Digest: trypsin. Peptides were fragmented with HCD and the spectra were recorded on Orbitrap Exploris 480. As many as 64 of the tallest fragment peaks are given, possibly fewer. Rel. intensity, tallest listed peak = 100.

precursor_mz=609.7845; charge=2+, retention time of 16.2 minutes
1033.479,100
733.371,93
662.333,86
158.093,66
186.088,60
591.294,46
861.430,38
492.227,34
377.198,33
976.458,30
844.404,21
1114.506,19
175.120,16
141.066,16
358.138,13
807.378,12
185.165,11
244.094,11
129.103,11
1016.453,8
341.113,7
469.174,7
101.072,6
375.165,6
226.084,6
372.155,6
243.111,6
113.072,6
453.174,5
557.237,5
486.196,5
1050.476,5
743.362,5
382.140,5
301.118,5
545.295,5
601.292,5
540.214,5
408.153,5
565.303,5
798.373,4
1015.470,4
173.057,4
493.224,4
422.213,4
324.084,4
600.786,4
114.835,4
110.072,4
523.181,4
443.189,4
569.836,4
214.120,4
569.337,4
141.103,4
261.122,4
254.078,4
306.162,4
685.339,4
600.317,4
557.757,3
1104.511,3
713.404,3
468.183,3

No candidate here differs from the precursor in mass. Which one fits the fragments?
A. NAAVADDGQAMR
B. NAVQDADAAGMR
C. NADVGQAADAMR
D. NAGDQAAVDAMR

Option D, NAGDQAAVDAMR.

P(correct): 99%
Explained peaks:
101.072,imm Q
158.093,a_2
173.057,int. GD
175.120,y_1
186.088,b_2
226.084,b_3-NH3
243.111,b_3
244.094,int. DQ
301.118,int. GDQ
306.162,y_2
341.113,b_4-NH3
358.138,b_4
372.155,int. AGDQ
377.198,y_3
422.213,y_8-H2O++
468.183,b_5-H2O
469.174,b_5-NH3
486.196,b_5
492.227,y_4
557.237,b_6
591.294,y_5
662.333,y_6
733.371,y_7
844.404,y_8-NH3
861.430,y_8
976.458,y_9
1015.470,y_10-H2O
1016.453,y_10-NH3
1033.479,y_10
1104.511,y_11